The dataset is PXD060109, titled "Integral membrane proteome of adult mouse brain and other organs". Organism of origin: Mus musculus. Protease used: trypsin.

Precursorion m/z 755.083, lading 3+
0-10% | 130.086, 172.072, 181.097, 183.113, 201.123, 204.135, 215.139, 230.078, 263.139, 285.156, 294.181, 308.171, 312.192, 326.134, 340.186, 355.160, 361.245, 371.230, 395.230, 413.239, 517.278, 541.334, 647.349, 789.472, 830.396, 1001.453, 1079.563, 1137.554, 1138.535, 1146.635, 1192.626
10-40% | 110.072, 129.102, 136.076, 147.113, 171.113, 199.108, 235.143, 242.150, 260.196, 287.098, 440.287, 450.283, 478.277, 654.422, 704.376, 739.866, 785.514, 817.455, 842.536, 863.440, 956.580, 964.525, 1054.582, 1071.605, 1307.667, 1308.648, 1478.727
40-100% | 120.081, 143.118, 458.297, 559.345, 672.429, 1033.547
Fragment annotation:
147.113: y1
260.196: y2
361.245: y3
458.297: y4
559.345: y5
672.429: y6
785.514: y7
842.536: y8
956.580: y9
1071.605: y10
171.113: b2
242.150: b3
478.277: b5
704.376: b7
817.455: b8
964.525: b9
1192.626: b11
1307.667: b12
1478.727: b14
739.866: b14++
129.102: y1-H2O
130.086: y1-NH3
440.287: y4-H2O
541.334: y5-H2O
654.422: y6-H2O
1054.582: y10-NH3
143.118: a2
450.283: a5
172.072: NG internal
181.097: TP-H2O internal
199.108: TP internal
215.139: LT internal
230.078: DN internal
285.156: NGL internal
287.098: DNG internal
294.181: LTP-H2O internal
308.171: AVH internal
312.192: LTP internal
340.186: PEL internal
413.239: LTPT internal
110.072: imm(H)
120.081: imm(F)
ID: GIAVHPELFS[+27.9949]IDNGLLTPTLK, 0.85
Modified residues: formylation on S10; Chemical formula: C104H167N25O31; Bond coverage: 16 of 20; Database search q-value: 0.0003; Source protein: Long-chain-fatty-acid--CoA ligase 1 (Acsl1, P41216); Protein's organism: Mus musculus; Neutral mass: 2262.227 Da